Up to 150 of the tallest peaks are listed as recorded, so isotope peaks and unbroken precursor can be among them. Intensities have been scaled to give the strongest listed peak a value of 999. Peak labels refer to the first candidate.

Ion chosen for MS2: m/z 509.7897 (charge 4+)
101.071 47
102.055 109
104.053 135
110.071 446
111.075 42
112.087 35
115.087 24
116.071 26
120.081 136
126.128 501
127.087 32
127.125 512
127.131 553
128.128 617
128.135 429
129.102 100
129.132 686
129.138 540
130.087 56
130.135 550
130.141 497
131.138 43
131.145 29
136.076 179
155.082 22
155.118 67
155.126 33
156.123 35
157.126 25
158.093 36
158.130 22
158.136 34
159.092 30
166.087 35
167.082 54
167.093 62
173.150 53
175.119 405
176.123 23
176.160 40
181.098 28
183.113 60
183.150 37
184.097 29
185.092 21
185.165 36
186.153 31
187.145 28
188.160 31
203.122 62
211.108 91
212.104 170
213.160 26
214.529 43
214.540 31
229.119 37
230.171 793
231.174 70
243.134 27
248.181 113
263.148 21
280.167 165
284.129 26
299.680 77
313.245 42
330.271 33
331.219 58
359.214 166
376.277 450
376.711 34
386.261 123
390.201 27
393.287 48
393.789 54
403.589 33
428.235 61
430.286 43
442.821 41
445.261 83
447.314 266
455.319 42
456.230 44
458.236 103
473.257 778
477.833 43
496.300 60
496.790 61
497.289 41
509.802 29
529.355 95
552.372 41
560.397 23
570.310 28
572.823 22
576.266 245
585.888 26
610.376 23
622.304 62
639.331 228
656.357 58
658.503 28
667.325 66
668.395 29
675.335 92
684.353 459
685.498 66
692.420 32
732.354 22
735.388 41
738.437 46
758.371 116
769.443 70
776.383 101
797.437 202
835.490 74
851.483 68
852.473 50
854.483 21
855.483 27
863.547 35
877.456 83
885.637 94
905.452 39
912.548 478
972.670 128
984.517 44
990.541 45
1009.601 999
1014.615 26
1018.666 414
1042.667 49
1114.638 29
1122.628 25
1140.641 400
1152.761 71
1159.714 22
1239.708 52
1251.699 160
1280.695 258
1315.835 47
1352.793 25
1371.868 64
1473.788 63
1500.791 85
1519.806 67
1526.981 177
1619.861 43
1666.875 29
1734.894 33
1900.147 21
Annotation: imm(E) 102.055 | imm(M) 104.053 | imm(R-NH3) 112.087 | reporter 126.128 | reporter 127.125 | reporter 127.131 | reporter 128.128 | reporter 128.135 | reporter 129.132 | reporter 129.138 | reporter 130.135 | reporter 130.141 | reporter 131.138 | reporter 131.145 | y1-NH3+ 158.093 | y1+ 175.119 | y1+ iso1 176.123 | y3++ 181.098 | cleaved tag 230.171 | cleaved tag iso1 231.174 | a1+ 331.219 | b1+ 359.214 | a2+ 445.261 | b2-NH3+ 456.230 | y4+ 458.236 | b2+ 473.257 | y7-H2O++ 496.300 | y7-NH3++ 496.790 | y7-NH3++ iso1 497.289 | int. PPK[TMT6plex] 552.372 | b3+ 570.310 | a4+ 656.357 | b4-NH3+ 667.325 | b4+ 684.353 | int. PK[TMT6plex]PAD 738.437 | a5+ 769.443 | b5+ 797.437 | int. PPK[TMT6plex]PAD 835.490 | y6+ 912.548 | y7+ 1009.601 | y8-H2O+ 1122.628 | y8+ 1140.641 | y9+ 1239.708 | y10+ 1352.793
Peptide call: [TMT6plex]-ENPNLVMPPK[TMT6plex]PADR 0.99
Modified residues: a TMT 6/10/11-plex tag on the N-terminus and a TMT 6/10/11-plex tag on K10
Chemical formula: C84[13C]8H152N22[15N]2O25S
Mass error: +0.3 ppm
Share of listed intensity explained: 59%
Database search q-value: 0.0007
Source protein: Protein flightless-1 homolog (FLII, Q13045)
Position in protein: 372-385
Protein's organism: Homo sapiens

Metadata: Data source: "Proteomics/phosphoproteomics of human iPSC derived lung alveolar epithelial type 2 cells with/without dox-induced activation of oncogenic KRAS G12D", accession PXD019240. The sample originates from Homo sapiens. Recorded for this sample: strain: iPSC line with NKX2-1 GFP and SFTPC tdTomato reporters; material: iPSC-derived alveolar epithelial type 2 cells; genotype: doxycycline-inducible KRAS G12D in AAVS1; extract: whole proteome; tmt mix: doxycycline vs vehicle. Cleaved with trypsin. MS instrument: Q Exactive HF-X. Peaks come from MaxQuant's processed lists, in which most multiply charged fragments are given as 1+.